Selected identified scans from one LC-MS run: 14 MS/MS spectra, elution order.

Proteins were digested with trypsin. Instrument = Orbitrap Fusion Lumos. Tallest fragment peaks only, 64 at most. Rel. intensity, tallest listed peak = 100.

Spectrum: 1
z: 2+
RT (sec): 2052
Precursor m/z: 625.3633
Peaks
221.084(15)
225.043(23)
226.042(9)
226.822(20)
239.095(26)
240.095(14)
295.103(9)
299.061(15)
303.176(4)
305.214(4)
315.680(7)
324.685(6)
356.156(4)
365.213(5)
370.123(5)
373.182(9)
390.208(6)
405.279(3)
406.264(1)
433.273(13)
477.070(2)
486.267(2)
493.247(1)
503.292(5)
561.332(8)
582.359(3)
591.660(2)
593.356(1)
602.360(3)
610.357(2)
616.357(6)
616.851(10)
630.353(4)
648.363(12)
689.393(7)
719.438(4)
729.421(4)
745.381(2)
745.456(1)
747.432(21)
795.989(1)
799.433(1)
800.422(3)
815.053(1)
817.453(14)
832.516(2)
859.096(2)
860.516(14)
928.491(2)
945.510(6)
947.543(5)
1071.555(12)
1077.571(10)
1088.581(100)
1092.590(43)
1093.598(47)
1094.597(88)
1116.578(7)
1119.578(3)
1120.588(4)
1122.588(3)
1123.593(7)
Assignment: (+304.21)-QQSVISQR (confidence 99%)
Peak labels:
747.432: b4
860.516: b5
817.453: y7
433.273: b1
648.363: b3
616.851: parent-17(2+)
373.182: y3-17
561.332: b2
689.393: y6
616.357: parent-18(2+)
390.208: y3
947.543: b6
503.292: y4
729.421: b4-18
305.214: whole tag
719.438: a4
630.353: b3-18
303.176: y2
602.360: y5
405.279: a1
800.422: y7-17
832.516: a5
486.267: y4-17

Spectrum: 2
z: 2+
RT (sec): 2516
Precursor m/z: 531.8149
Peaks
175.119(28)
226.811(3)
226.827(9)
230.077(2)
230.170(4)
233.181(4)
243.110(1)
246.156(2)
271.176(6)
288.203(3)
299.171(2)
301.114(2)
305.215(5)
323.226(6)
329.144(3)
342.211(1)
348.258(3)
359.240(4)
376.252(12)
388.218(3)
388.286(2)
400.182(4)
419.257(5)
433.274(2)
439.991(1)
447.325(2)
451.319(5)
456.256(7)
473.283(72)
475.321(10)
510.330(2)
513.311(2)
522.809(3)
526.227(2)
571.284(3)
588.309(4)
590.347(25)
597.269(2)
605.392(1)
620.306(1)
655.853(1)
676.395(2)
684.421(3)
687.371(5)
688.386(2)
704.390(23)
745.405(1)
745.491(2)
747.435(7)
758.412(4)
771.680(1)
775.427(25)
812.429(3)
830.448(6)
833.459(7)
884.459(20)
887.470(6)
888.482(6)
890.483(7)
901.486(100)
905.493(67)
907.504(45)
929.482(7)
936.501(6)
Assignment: (+304.21)-AVDNALR (confidence 99%)
Peak labels:
473.283: y4
175.119: y1
590.347: b3
775.427: b5
704.390: b4
376.252: b1
475.321: b2
456.256: y4-17
747.435: a5
271.176: y2-17
305.215: whole tag
687.371: y6
359.240: y3
400.182: VDNA internal
588.309: y5
571.284: y5-17
522.809: parent-18(2+)
348.258: a1
329.144: VDN internal
288.203: y2
299.171: NAL internal
301.114: DNA internal
676.395: a4
447.325: a2
342.211: y3-17

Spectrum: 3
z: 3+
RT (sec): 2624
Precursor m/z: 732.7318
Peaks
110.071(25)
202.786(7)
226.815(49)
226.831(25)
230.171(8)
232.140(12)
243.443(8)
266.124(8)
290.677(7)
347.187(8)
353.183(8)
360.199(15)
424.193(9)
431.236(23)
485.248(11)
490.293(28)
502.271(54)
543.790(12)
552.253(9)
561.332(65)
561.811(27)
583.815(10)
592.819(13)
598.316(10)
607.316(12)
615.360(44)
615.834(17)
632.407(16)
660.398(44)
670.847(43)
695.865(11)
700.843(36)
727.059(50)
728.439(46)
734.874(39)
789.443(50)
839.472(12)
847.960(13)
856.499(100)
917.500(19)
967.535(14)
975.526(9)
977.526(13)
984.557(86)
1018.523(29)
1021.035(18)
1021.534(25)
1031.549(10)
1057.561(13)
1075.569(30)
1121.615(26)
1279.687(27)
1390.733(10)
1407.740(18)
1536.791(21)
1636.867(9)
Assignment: (+304.21)-GQAVEQGTHQQLLAAQGR (confidence 99%)
Peak labels:
856.499: y8
984.557: y9
561.332: b3
502.271: y5
789.443: b5
727.059: parent-17(3+)
728.439: y7
660.398: b4
615.360: y6
670.847: b10(2+)
734.874: b11(2+)
1075.569: b8
490.293: b2
1279.687: y12
1121.615: y10
110.071: imm(H)
431.236: y4
1536.791: y14
917.500: b6
1407.740: y13
632.407: a4
360.199: y3
967.535: y9-17
1057.561: b8-18
847.960: b13(2+)
232.140: y2
839.472: y8-17
485.248: y5-17
695.865: y13-17(2+)
424.193: QGTH internal
266.124: HQ internal

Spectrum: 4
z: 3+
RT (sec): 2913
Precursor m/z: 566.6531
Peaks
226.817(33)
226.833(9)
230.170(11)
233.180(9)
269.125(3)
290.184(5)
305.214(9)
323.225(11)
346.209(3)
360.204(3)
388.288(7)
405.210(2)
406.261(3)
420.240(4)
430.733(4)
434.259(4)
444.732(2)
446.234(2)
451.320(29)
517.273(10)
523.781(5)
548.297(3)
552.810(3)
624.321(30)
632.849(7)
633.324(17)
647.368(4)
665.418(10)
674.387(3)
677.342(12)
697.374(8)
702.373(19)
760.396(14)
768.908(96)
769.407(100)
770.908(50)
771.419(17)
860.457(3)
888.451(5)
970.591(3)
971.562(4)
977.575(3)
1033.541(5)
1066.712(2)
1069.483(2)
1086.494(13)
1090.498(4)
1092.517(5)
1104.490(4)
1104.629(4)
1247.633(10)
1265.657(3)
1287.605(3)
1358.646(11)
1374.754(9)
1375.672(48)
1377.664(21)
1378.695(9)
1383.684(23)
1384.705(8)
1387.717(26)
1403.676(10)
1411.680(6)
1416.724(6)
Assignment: (+304.21)-EREWQVDK(+304.21) (confidence 85%)
Peak labels:
624.321: b7(2+)
451.320: y1
702.373: b3-17
517.273: b5(2+)
1247.633: b7
665.418: y3
305.214: whole tag
632.849: y7(2+)
888.451: b4-17
1033.541: b5
434.259: b1
360.204: b3(2+)
406.261: a1
444.732: b4-17(2+)

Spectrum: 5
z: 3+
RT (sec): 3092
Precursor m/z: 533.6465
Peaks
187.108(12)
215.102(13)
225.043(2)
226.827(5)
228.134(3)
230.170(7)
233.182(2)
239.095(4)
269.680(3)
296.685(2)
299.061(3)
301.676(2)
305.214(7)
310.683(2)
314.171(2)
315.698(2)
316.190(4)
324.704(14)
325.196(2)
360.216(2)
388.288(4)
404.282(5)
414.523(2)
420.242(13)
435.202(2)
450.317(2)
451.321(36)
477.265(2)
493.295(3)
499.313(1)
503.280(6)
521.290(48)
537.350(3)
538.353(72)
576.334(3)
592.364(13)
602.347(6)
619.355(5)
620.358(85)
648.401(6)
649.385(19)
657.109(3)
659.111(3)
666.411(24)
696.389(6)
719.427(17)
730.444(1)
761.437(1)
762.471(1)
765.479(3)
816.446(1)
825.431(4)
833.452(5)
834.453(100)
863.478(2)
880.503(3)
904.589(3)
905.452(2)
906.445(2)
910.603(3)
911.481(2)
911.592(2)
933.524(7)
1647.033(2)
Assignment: (+304.21)-DTVVDVQSK(+304.21) (confidence 99%)
Peak labels:
834.453: b5
620.358: b3
538.353: y2
521.290: b2
451.321: y1
666.411: y3
649.385: y3-17
719.427: b4
324.704: y3-18(2+)
420.242: b1
592.364: a3
215.102: VD internal
187.108: VD-28 internal
305.214: whole tag
933.524: b6
503.280: b2-18
648.401: y3-18
602.347: b3-18
880.503: y5
493.295: a2
269.680: y2(2+)
765.479: y4
228.134: VQ internal
314.171: VVD internal
325.196: y3-17(2+)
863.478: y5-17
816.446: b5-18

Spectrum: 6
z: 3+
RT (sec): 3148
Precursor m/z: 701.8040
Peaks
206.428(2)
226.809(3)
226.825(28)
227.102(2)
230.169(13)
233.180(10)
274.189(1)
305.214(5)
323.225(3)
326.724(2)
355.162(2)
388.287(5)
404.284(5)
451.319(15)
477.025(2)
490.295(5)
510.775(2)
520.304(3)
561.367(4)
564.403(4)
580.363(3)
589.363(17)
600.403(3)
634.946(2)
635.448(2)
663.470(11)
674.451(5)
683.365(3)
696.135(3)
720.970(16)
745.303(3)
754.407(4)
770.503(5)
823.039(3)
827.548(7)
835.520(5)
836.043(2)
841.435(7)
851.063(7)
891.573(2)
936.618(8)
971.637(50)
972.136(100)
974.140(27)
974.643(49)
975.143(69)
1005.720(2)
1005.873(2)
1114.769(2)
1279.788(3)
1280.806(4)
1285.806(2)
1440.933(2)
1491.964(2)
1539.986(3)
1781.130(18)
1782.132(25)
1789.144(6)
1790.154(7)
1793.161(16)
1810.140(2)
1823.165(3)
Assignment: (+304.21)-VK(+304.21)K(+304.21)GDVLK(+304.21) (confidence 90%)
Peak labels:
720.970: b5(2+)
451.319: y1
663.470: y3
305.214: whole tag
404.284: b1
770.503: b6(2+)
835.520: y5
564.403: y2
635.448: b3(2+) isotope
1440.933: b5
634.946: b3(2+)
274.189: y2-17(2+)

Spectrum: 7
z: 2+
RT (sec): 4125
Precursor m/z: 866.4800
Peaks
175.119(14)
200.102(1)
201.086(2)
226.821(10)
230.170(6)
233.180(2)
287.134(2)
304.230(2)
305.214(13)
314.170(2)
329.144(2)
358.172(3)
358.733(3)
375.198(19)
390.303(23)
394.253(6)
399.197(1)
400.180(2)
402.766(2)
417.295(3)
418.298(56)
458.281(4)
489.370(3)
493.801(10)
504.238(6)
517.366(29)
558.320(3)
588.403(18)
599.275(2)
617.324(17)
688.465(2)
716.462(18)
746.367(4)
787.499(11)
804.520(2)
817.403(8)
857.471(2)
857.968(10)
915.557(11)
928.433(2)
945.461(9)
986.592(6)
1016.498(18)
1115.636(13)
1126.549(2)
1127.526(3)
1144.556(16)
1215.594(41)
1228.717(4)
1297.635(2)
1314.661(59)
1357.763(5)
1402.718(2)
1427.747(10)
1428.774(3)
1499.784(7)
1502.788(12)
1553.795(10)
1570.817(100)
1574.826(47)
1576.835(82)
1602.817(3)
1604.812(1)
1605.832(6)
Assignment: (+304.21)-IVAQAQAEIEAER (confidence 99%)
Peak labels:
1314.661: y12
418.298: b1
1215.594: y11
517.366: b2
390.303: a1
375.198: y3
1016.498: y9
588.403: b3
716.462: b4
617.324: y5
1144.556: y10
175.119: y1
305.214: whole tag
1115.636: b8
787.499: b5
915.557: b6
857.968: parent-17(2+)
945.461: y8
817.403: y7
504.238: y4
986.592: b7
1357.763: b10
1228.717: b9
746.367: y6
1127.526: y10-17
358.172: y3-17
489.370: a2
201.086: AE internal
857.471: parent-18(2+)
928.433: y8-17
1297.635: y12-17
400.180: AQAE internal
688.465: a4
1126.549: y10-18
287.134: y2-17
329.144: QAE internal
314.170: AEI internal
200.102: AQ internal
399.197: AQAQ internal

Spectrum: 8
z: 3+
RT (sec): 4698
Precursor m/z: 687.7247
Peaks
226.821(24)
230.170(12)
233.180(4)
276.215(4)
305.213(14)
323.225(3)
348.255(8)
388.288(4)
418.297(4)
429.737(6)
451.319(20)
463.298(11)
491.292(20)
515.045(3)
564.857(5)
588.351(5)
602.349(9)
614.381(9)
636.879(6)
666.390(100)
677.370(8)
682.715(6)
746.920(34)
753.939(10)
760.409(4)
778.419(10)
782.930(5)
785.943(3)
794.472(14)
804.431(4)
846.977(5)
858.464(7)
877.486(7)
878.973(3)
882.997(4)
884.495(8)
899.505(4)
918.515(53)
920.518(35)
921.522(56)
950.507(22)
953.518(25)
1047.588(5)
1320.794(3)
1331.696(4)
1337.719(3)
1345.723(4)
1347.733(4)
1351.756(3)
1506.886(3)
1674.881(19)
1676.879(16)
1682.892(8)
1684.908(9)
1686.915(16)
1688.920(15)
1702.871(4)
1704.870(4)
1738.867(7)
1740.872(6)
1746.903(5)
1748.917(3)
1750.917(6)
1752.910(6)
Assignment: (+304.21)-WWTVGIRPM(+15.99)YK(+304.21) (confidence 99%)
Peak labels:
666.390: parent-64(3+)
491.292: b1
451.319: y1
305.213: whole tag
794.472: y4-64
463.298: a1
753.939: y10-64(2+)
778.419: b3
602.349: b7(2+)
614.381: y2
677.370: b2
877.486: b4
858.464: y4
429.737: y4(2+)
1047.588: b6
760.409: b3-18
785.943: y10(2+)
1320.794: y9-64

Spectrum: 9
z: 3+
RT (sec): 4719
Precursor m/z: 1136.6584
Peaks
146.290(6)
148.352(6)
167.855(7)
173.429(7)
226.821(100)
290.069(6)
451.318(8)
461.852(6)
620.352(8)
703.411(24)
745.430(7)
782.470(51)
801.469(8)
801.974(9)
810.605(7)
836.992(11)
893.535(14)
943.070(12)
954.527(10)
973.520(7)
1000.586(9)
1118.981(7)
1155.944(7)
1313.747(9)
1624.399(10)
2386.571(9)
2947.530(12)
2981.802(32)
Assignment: (+304.21)-FQQAGHK(+304.21)PVALVGGATGLIGDPSFK(+304.21) (confidence 90%)
Peak labels:
782.470: y4
703.411: b7(2+)
893.535: b11(2+)
943.070: b12(2+)
836.992: b10(2+)
954.527: y6
801.974: b9(2+) isotope
1313.747: b21(2+)
451.318: y1
801.469: b9(2+)
973.520: b6

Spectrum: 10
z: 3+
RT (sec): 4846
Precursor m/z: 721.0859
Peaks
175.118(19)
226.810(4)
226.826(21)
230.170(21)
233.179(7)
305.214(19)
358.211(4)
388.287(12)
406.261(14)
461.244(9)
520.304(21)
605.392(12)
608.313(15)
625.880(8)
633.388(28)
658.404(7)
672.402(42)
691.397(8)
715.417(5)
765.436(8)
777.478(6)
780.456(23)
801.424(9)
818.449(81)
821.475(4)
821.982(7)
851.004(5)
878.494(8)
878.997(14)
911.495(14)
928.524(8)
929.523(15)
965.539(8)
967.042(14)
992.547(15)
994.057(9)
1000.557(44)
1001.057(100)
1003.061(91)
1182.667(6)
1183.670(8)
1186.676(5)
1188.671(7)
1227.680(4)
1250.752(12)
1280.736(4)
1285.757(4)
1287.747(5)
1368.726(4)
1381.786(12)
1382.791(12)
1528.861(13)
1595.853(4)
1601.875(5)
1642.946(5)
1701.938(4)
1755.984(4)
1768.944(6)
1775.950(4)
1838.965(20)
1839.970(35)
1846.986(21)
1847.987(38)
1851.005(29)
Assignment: (+304.21)-TNLFMK(+304.21)PIFSQAR (confidence 99%)
Peak labels:
818.449: y7
672.402: b6(2+)
633.388: b3
780.456: b4
520.304: b2
305.214: whole tag
175.118: y1
608.313: y5
911.495: b5
406.261: b1
878.997: y12(2+) isotope
1528.861: y10
1382.791: y9 isotope
1381.786: y9
605.392: a3
1250.752: y8
461.244: y4
801.424: y7-17
878.494: y12(2+)
691.397: y9(2+)
625.880: y8(2+)
821.982: y11(2+) isotope
777.478: b8(2+)
851.004: b9(2+)
1755.984: y12
821.475: y11(2+)
358.211: PIF internal

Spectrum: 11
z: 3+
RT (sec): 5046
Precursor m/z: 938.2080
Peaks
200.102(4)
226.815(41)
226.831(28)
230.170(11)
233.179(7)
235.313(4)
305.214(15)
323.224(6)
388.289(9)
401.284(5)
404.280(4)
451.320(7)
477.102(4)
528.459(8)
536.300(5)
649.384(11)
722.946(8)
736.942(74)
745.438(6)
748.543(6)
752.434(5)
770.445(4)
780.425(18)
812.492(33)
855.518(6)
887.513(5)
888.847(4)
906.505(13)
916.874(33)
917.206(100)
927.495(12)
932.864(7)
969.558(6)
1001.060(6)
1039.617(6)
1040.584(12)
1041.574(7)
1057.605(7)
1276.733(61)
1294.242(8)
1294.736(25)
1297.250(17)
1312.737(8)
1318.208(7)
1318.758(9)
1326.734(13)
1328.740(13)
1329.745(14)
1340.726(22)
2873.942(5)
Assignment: (+304.21)-GSSLMFLK(+304.21)PGM(+15.99)QVPVSQLIR (confidence 90%)
Peak labels:
917.206: parent-64(3+) isotope
736.942: b8(2+)
1276.733: y12-64
812.492: y7
916.874: parent-64(3+)
1340.726: y12
780.425: b5
305.214: whole tag
927.495: b6
1040.584: b7
649.384: b4
1039.617: y9
1001.060: b13(2+)
401.284: y3
752.434: a5
536.300: b3
887.513: b11(2+)

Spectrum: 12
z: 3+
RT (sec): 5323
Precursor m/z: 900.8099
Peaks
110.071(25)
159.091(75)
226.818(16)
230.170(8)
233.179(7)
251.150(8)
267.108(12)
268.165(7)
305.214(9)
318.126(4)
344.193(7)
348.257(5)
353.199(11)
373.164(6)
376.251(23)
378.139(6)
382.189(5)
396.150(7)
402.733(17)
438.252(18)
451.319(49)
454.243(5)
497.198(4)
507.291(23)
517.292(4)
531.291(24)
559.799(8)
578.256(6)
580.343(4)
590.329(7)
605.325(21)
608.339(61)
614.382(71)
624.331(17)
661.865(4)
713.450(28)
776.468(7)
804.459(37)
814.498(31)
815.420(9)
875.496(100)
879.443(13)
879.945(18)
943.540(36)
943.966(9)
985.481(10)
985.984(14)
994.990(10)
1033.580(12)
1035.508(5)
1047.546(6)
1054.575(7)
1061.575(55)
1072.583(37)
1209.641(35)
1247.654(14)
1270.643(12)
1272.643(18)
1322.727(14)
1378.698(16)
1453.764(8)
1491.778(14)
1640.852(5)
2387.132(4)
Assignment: (+304.21)-AMTPVAWWMLHEETVYK(+304.21) (confidence 99%)
Peak labels:
875.496: b6
159.091: imm(W)
614.382: y2
608.339: b3
1061.575: b7
451.319: y1
1072.583: y6
804.459: b5
943.540: y5
1209.641: y7
814.498: y4
713.450: y3
110.071: imm(H)
376.251: b1
507.291: b2
605.325: y7(2+)
879.945: b12(2+) isotope
1378.698: b9
985.984: b14-18(2+) isotope
1322.727: y8
1491.778: b10
1247.654: b8
879.443: b12(2+)
1033.580: a7
267.108: HE internal
985.481: b14-18(2+)
943.966: b13(2+)
305.214: whole tag
1453.764: y9
251.150: LH internal
590.329: b3-18
1054.575: y6-18
776.468: a5
396.150: HEE internal
268.165: PVA internal
378.139: HEE-18 internal
373.164: WW internal
382.189: MLH internal
348.257: a1
454.243: PVAW internal
661.865: y8(2+)
318.126: WM internal
497.198: HEET internal
580.343: a3

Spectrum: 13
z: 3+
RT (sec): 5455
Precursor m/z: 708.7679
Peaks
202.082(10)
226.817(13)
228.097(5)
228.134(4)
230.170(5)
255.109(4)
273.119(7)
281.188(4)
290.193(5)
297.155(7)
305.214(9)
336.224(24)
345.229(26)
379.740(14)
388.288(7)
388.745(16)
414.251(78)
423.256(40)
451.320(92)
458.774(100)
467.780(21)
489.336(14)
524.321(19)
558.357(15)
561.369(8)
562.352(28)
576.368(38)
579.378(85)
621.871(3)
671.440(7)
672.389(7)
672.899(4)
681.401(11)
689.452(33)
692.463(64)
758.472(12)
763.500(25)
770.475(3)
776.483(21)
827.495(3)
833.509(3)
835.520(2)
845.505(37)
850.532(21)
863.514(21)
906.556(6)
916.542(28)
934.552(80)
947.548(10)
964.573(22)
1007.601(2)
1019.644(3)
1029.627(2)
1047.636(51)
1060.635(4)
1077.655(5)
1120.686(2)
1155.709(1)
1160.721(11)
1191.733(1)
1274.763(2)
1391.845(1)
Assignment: (+304.21)-LASLSSALLNSALQK(+304.21) (confidence 99%)
Peak labels:
451.320: y1
579.378: y2
934.552: b7
692.463: y3
1047.636: b8
576.368: b3
845.505: b6-18
689.452: b4
916.542: b7-18
562.352: y2-17
763.500: y4
964.573: y6
863.514: b6
776.483: b5
850.532: y5
558.357: b3-18
489.336: b2
758.472: b5-18
1160.721: b9
202.082: NS internal
947.548: y6-17
305.214: whole tag
561.369: y2-18
671.440: b4-18
273.119: NSA internal
906.556: a7
1077.655: y7
290.193: y2(2+)
228.134: LN internal
255.109: NSA-18 internal
1060.635: y7-17
1019.644: a8
833.509: y5-17
1274.763: b10
1029.627: b8-18
835.520: a6

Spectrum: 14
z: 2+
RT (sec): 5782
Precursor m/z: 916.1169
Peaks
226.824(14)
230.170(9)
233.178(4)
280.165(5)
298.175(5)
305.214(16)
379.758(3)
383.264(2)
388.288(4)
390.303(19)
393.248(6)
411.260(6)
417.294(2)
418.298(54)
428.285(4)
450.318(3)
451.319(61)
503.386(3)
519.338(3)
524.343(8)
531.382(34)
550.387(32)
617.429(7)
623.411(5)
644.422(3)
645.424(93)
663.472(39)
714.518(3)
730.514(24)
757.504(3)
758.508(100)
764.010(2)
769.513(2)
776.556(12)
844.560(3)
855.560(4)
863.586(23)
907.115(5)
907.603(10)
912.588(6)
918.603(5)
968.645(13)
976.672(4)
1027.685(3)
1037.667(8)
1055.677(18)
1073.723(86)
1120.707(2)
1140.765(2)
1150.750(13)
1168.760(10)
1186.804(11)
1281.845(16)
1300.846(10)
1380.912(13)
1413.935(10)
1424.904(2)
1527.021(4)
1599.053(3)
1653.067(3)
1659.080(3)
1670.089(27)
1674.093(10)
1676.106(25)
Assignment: (+304.21)-LLNLPLSILVK(+304.21) (confidence 99%)
Peak labels:
758.508: b4
645.424: b3
1073.723: y7
451.319: y1
418.298: b1
663.472: y3
531.382: b2
550.387: y2
730.514: a4
863.586: y5
390.303: a1
1055.677: b7
1281.845: b9
305.214: whole tag
968.645: b6
1380.912: b10
1150.750: b8-18
776.556: y4
1186.804: y8
1300.846: y9
907.603: parent-17(2+)
1168.760: b8
1413.935: y10
1037.667: b7-18
524.343: PLSIL internal
617.429: a3
411.260: LPLS internal
907.115: parent-18(2+)
280.165: PLS-18 internal
623.411: PLSILV internal
298.175: PLS internal
976.672: y6
855.560: b5
503.386: a2
1027.685: a7
1140.765: a8